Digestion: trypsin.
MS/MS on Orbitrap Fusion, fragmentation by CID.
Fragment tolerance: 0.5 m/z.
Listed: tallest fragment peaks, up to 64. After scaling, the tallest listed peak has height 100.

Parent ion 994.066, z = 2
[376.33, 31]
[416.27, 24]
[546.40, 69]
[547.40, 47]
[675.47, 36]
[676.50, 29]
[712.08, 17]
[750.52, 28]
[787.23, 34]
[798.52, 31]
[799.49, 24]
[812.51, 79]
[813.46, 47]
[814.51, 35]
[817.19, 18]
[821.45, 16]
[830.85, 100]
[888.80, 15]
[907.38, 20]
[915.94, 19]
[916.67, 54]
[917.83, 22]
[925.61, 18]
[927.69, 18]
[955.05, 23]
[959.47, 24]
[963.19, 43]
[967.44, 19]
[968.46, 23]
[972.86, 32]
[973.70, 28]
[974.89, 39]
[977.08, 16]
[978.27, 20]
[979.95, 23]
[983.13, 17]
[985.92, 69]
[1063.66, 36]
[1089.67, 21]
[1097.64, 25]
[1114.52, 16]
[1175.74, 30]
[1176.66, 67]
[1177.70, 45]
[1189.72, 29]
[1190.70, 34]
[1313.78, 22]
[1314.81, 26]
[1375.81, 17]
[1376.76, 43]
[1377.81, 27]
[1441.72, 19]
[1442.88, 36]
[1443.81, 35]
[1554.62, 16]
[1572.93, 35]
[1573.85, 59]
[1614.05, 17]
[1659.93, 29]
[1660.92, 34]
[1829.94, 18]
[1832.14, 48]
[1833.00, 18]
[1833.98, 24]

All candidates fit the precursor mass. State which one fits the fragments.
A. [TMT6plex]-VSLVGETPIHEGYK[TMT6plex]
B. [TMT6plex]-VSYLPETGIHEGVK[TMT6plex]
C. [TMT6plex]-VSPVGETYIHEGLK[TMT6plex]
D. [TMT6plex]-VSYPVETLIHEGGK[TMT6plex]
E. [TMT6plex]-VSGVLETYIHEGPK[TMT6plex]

C fits best.

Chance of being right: 99%
Labelled peaks: 376.33 -> y1; 416.27 -> b2; 546.40 -> y3; 675.47 -> y4; 798.52 -> b6; 812.51 -> y5; 813.46 -> y5 13C; 925.61 -> y6; 985.92 -> p-NH3²⁺; 1175.74 -> b9; 1189.72 -> y8; 1375.81 -> y10; 1441.72 -> b11